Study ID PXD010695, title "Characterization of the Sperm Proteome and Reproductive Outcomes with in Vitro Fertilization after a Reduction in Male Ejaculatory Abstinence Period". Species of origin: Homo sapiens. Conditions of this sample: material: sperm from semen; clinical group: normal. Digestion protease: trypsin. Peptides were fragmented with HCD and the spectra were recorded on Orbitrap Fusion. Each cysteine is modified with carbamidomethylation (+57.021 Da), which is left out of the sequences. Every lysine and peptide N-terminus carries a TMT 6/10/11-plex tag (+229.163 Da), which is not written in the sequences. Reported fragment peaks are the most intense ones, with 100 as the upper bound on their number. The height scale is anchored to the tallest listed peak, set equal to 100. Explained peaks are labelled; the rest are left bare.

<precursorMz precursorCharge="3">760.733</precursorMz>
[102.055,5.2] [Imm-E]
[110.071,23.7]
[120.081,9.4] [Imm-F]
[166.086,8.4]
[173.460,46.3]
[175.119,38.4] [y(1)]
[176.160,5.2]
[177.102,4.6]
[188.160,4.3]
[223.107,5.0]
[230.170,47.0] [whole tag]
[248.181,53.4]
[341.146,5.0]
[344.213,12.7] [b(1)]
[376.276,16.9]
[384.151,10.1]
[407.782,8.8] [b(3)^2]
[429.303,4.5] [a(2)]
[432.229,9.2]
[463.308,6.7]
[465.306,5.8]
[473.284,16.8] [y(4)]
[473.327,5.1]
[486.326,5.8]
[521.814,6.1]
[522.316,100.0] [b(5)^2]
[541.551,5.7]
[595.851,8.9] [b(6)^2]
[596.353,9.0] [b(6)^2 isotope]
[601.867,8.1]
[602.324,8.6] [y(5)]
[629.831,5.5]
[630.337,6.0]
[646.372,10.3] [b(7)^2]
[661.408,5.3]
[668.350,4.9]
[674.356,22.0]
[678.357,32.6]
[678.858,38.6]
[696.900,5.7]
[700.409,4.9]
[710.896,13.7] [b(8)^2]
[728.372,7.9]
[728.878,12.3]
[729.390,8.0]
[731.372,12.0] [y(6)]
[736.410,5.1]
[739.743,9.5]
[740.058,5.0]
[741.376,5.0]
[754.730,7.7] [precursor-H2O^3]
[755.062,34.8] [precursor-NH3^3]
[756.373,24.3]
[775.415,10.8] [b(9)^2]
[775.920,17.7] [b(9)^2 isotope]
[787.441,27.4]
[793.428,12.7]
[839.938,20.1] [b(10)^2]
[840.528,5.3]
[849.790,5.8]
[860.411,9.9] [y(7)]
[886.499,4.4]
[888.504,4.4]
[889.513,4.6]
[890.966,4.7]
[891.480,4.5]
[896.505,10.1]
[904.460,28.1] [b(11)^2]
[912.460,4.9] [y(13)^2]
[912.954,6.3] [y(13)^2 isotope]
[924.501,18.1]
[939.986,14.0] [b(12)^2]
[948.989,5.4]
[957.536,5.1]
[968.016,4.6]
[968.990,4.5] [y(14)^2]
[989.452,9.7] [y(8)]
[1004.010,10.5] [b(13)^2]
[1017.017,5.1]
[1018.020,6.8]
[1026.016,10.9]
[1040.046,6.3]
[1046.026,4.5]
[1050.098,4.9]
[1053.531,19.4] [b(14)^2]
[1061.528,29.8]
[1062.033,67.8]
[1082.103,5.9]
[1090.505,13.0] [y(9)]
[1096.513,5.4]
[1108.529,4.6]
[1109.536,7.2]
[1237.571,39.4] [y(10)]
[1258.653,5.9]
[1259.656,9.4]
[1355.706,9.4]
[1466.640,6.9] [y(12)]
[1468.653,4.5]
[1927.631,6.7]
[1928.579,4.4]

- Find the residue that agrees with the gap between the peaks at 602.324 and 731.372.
  Taking the difference yields 129.048, in agreement with glutamate (E), residue mass 129.043.

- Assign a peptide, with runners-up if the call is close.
  NIKNDFTEEEEAQVR
Probability: 99%